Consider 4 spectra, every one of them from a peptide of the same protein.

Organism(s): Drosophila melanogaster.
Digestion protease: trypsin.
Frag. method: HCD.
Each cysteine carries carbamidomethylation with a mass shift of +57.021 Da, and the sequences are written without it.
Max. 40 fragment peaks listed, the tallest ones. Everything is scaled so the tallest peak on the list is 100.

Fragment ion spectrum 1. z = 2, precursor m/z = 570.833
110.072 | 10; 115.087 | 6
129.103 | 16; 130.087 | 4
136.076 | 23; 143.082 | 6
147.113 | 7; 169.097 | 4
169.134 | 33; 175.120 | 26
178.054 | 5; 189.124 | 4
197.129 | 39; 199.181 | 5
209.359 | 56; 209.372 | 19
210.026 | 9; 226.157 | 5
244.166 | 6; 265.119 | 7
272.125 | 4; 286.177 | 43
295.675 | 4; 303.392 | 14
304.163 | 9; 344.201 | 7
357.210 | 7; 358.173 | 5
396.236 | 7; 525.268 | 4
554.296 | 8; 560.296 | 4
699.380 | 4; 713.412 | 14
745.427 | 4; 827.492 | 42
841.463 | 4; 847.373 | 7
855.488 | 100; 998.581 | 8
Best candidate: AAPRPPPPAPVA
How sure: 0.99
Alternatives: none
Matched peaks: 115.09 is a2, 143.08 is b2, 189.12 is y2, 286.18 is y3, 295.68 is b6²⁺, 344.20 is b7²⁺, 396.24 is b4, 745.43 is y8, 827.49 is a9, 855.49 is b9, 998.58 is y10

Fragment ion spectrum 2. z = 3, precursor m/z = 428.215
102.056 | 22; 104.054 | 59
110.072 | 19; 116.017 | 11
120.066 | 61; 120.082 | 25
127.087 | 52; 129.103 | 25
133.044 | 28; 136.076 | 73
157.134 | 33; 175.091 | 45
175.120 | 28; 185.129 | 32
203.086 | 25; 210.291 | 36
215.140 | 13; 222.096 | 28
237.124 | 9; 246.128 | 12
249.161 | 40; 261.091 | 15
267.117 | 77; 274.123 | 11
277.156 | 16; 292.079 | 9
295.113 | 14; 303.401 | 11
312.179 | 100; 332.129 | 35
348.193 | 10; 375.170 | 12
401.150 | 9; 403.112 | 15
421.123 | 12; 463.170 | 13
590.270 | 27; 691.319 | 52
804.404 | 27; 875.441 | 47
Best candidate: MYIALTYDHR
How sure: 0.99
Alternatives: none
Matched peaks: 104.05 is imm M, 110.07 is imm H, 136.08 is imm Y, 157.13 is internal IA-CO, 175.12 is y1, 185.13 is internal IA, 215.14 is internal LT, 249.16 is internal YI-CO, 267.12 is a2, 277.16 is internal YI, 295.11 is b2, 312.18 is y2, 348.19 is internal YIA, 590.27 is y4, 691.32 is y5, 804.40 is y6, 875.44 is y7

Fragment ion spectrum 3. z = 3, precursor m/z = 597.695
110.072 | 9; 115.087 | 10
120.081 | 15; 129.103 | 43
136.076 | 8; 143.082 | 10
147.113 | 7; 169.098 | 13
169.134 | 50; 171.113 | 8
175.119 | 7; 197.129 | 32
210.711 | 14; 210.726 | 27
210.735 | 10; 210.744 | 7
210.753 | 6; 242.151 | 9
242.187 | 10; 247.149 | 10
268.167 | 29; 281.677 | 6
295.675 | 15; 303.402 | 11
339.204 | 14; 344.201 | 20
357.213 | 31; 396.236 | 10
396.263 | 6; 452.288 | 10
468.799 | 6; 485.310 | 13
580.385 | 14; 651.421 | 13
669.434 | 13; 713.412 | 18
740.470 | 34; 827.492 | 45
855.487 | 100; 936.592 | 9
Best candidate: AAPRPPPPAPVAALKPAVA
How sure: 0.99
Alternatives: none
Matched peaks: 115.09 is a2, 143.08 is b2, 171.11 is y2-H2O, 242.15 is y3-H2O, 247.15 is b5²⁺, 268.17 is internal APV, 295.68 is b6²⁺, 339.20 is y4-H2O, 344.20 is b7²⁺, 357.21 is y4, 396.24 is b4, 396.26 is internal KPAV, 452.29 is internal PVAAL, 468.80 is y10²⁺, 485.31 is y5, 580.39 is internal PVAALK, 669.43 is y7, 740.47 is y8, 827.49 is a9, 855.49 is b9, 936.59 is y10

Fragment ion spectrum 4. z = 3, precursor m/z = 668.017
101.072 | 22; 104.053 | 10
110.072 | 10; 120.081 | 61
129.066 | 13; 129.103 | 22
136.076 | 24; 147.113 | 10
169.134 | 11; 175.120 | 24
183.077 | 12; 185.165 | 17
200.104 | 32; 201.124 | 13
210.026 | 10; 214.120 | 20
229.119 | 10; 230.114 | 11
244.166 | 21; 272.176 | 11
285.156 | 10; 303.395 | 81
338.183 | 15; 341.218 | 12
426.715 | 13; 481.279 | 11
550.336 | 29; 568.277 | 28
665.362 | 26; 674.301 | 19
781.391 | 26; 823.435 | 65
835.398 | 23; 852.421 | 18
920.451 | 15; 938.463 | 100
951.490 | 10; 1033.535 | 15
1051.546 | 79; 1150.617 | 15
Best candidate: QDQPVVNAVIDGTDIVYR
How sure: 0.99
Alternatives: none
Matched peaks: 101.07 is a1, 136.08 is imm Y, 175.12 is y1, 201.12 is internal ID-CO, 214.12 is internal VN, 229.12 is internal ID, 285.16 is internal VNA, 338.18 is y2, 481.28 is internal PVVNA, 550.34 is y4, 568.28 is b5, 665.36 is y5, 781.39 is b7, 823.44 is y7, 835.40 is b8-NH3, 852.42 is b8, 920.45 is y8-H2O, 938.46 is y8, 951.49 is b9, 1033.54 is y9-H2O, 1051.55 is y9, 1150.62 is y10

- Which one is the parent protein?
  Dihydrolipoyllysine-residue succinyltransferase component of 2-oxoglutarate dehydrogenase complex, mitochondrial (Dlst, Q9VGQ1).

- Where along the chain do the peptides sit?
  AAPRPPPPAPVA (202-213), AAPRPPPPAPVAALKPAVA (202-220), QDQPVVNAVIDGTDIVYR (310-327), MYIALTYDHR (431-440).

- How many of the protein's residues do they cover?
  Coverage by residue: 47 of 468 (10%).